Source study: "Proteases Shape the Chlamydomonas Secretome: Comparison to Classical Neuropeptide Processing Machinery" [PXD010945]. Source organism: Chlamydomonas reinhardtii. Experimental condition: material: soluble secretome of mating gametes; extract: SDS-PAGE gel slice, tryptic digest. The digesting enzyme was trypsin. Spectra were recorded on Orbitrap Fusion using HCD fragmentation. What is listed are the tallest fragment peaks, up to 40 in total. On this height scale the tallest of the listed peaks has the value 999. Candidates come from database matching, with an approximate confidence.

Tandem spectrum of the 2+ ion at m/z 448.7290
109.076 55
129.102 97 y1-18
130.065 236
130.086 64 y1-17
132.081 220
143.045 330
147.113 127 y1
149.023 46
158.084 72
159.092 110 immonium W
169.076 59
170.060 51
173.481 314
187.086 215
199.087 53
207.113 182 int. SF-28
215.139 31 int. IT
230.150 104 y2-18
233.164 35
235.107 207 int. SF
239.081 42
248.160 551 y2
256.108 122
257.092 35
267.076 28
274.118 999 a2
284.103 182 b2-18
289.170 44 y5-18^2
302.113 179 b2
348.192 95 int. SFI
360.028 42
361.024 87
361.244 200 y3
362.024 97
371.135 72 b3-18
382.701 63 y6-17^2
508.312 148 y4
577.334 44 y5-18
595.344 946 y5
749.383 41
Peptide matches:
- DWSFITK	0.99
Modified residues: none
Monoisotopic mass: 895.4440 Da
Precursor error: -0.6 ppm
Share of listed intensity explained: 67%
Bond coverage: 5 of 6
Source protein: Aspartate aminotransferase (CHLRE_02g097900v5, A8I263)
Protein positions: 366-372
Order taken from the database: D1-W2